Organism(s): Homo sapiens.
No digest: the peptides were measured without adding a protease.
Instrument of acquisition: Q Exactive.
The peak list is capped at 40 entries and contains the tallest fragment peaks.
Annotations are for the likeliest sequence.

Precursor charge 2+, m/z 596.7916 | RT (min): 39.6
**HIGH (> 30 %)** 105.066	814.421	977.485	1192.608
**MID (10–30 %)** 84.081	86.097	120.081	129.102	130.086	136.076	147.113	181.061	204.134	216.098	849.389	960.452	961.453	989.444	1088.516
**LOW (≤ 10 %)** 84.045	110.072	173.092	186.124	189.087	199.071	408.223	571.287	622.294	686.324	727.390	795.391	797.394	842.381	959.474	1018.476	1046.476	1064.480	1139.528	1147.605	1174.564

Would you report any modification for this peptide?
No, none to report.

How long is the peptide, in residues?
Residue count: 10.

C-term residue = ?
It is lysine (K).

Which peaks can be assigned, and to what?
147.113 → y1 +K
204.134 → y2 +G
408.223 → y4 +GF
571.287 → y5 +Y
727.390 → y6 +R
814.421 → y7 +S
977.485 → y8 +Y
216.098 → b2 +SQ
622.294 → b5 +YSR
842.381 → b7 +YG
989.444 → b8 +F
1046.476 → b9 +G
129.102 → y1-18
130.086 → y1-17
186.124 → y2-18
797.394 → y7-17
959.474 → y8-18
960.452 → y8-17
1088.516 → y9-17
199.071 → b2-17
961.453 → a8
1018.476 → a9
84.045 → Q-17 immonium
84.081 → K-17 immonium
120.081 → F immonium
136.076 → Y immonium

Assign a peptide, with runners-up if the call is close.
SQYSRYGFGK - confident

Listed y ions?
y1, y2, y4, y5, y6, y7 and y8.

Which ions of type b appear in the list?
b2, b5, b7, b8 and b9.

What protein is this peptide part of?
Ameloblastin (AMBN, Q9NP70), residues 60 to 69.

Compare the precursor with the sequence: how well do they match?
Using the theoretical m/z of 596.7909, one obtains an error of +1.2 ppm.